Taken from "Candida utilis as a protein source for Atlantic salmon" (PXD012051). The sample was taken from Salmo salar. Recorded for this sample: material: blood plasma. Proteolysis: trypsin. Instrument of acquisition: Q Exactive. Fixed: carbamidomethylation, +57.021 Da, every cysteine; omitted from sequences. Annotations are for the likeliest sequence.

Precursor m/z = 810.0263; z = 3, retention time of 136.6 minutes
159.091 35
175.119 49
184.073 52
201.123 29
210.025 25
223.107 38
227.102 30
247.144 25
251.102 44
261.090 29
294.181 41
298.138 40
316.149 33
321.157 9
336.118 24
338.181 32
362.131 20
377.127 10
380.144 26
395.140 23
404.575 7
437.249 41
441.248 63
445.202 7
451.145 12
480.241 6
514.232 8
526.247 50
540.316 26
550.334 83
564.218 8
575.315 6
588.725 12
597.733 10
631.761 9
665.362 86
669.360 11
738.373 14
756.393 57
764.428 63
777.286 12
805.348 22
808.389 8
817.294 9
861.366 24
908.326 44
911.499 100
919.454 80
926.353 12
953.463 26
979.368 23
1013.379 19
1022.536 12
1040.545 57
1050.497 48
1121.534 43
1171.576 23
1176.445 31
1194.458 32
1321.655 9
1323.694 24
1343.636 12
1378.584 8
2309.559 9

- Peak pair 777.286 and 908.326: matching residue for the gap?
  The residue mass of methionine (M) is 131.040, which matches the gap of 131.040.

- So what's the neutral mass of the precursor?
  The m/z less the proton mass (1.00728), all multiplied by 3, is 2427.057 Da.

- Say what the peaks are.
  294.181 (y2), 441.248 (y3), 540.316 (y4), 669.360 (y5), 756.393 (y6), 919.454 (y7), 1050.497 (y8), 1121.534 (y9), 1321.655 (y11), 251.102 (b2), 380.144 (b3), 777.286 (b6), 908.326 (b7), 979.368 (b8), 1194.458 (b10), 597.733 (b10^2), 1378.584 (b12), 738.373 (y6-H2O), 362.131 (b3-H2O), 1176.445 (b10-H2O), 588.725 (b10-H2O^2), 223.107 (a2), 298.138 (internal SEV-H2O), 316.149 (internal SEV)

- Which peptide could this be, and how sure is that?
  YSEMEHMAQSLAMYSEVFFK (confident, 99%)